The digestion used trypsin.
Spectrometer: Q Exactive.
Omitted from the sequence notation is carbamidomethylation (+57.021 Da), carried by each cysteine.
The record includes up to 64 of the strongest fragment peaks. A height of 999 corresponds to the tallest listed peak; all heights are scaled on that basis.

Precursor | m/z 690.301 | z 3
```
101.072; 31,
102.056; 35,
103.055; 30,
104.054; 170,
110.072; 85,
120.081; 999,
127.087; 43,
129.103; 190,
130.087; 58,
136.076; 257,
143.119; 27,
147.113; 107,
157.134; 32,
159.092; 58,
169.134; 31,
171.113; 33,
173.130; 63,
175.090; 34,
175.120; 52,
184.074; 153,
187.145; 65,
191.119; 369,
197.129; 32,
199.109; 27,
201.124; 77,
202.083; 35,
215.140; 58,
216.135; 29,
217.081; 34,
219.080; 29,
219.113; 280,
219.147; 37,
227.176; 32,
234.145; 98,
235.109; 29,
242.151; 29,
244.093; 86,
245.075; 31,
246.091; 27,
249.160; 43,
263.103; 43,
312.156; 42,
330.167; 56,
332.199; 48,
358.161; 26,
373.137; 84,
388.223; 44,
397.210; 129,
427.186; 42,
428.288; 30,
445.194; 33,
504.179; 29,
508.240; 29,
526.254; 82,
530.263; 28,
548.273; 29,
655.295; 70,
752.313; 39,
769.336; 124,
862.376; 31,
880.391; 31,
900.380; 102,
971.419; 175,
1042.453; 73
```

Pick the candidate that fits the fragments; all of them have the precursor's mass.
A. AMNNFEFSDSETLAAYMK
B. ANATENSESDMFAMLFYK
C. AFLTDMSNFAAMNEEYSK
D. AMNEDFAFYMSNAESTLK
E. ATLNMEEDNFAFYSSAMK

Select C (AFLTDMSNFAAMNEEYSK). Matching the b and y ions to the spectrum gives 1 for A, 1 for B, 14 for C, 1 for D and 2 for E.

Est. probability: 99%
Fragment annotation:
147.113	y1
234.145	y2
397.210	y3
199.109	y3²⁺
526.254	y4
655.295	y5
769.336	y6
900.380	y7
971.419	y8
1042.453	y9
219.113	b2
332.199	b3
548.273	b5
880.391	b8
129.103	y1-H2O
130.087	y1-NH3
216.135	y2-H2O
508.240	y4-H2O
752.313	y6-NH3
530.263	b5-H2O
862.376	b8-H2O
191.119	a2
184.074	int SN-H2O
187.145	int LT-CO
197.129	int LT-H2O
202.083	int SN
215.140	int LT
217.081	int TD
219.080	int MS
244.093	int NE
246.091	int MN
312.156	int LTD-H2O
330.167	int LTD
373.137	int NEE
504.179	int MNEE
102.056	imm(E)
104.054	imm(M)
120.081	imm(F)
136.076	imm(Y)